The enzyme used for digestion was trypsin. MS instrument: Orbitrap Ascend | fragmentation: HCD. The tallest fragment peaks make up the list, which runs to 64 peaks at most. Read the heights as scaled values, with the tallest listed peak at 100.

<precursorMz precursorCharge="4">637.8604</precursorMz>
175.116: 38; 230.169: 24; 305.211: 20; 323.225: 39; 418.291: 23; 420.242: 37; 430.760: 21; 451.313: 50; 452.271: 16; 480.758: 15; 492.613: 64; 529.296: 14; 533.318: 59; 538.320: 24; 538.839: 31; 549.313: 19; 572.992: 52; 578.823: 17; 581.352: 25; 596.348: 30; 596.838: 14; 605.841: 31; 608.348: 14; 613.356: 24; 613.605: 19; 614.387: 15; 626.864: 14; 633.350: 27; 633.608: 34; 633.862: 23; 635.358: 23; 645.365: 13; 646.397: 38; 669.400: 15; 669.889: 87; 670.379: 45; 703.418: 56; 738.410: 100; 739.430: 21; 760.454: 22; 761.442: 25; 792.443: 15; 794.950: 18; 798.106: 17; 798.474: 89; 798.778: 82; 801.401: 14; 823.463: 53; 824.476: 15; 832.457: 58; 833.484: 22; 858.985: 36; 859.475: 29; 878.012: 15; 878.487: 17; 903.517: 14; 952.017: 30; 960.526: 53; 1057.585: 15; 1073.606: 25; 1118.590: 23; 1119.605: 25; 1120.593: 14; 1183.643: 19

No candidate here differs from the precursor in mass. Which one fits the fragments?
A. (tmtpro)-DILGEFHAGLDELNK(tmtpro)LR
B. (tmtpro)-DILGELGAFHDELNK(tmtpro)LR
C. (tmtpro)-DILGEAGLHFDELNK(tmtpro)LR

C
Ion types: b and y; matched: 12 for A, 15 for B and 22 for C.

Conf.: very strong, 99%
Peak annotations: 175.12 [y1], 305.21 [intact tag], 420.24 [b1], 492.61 [y9+++], 533.32 [b2], 538.84 [y6++], 549.31 [y11+++], 572.99 [y12+++], 596.35 [y7++], 596.84 [b9-H2O++], 605.84 [b9++], 633.35 [p-H2O++++], 633.61 [p-NH3++++], 633.86 [p-NH3++++ isotope], 646.40 [b3], 669.89 [y8++], 670.38 [b10-H2O++], 703.42 [b4], 738.41 [y9++], 794.95 [y10++], 801.40 [b12++], 823.46 [y11++], 832.46 [b5], 858.99 [y12++], 903.52 [b6], 952.02 [y14++], 960.53 [b7], 1073.61 [b8]